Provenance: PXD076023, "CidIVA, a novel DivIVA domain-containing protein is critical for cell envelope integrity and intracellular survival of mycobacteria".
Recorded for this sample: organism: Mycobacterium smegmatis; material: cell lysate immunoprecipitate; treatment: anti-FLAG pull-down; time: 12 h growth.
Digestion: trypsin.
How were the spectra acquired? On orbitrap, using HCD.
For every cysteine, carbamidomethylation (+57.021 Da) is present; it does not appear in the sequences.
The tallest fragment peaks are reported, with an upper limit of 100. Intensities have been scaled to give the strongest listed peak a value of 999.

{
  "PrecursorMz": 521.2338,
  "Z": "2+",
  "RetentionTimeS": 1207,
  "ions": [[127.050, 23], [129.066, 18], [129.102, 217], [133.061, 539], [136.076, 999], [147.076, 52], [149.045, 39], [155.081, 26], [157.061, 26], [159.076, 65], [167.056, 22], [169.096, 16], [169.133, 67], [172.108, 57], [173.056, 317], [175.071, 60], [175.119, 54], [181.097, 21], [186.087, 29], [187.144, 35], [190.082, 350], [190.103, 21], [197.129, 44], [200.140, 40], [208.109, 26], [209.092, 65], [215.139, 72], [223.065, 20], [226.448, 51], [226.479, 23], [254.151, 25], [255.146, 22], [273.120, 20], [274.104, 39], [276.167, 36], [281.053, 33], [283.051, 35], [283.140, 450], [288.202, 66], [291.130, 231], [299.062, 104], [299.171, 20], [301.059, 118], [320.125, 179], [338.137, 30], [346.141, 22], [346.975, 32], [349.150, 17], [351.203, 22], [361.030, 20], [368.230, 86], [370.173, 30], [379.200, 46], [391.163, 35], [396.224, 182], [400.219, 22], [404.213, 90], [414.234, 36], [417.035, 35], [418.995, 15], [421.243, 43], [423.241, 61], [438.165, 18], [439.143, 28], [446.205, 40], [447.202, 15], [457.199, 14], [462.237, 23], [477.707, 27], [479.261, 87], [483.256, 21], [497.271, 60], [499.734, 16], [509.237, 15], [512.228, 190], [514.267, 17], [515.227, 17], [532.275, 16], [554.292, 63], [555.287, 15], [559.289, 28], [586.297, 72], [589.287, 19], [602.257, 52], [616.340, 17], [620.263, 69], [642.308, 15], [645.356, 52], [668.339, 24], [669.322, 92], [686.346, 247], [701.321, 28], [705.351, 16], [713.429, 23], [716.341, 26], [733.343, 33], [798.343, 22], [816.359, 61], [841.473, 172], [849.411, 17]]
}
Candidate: QPDDYFTR (firm, 99%)
Modified residues: none
Monoisotopic mass: 1040.4563 Da
Precursor error: -3.1 ppm
Measured neutral mass: 1040.453 Da
Annotation:
- imm(Y), 136.08
- y1, 175.12
- b2-H2O, 208.11
- b2-NH3, 209.09
- y2, 276.17
- y3, 423.24
- b4-H2O, 438.17
- b4-NH3, 439.14
- y7^2+, 457.20
- precursor-H2O^2+, 512.23
- y4, 586.30
- y5, 701.32
- y6-H2O, 798.34
- y6, 816.36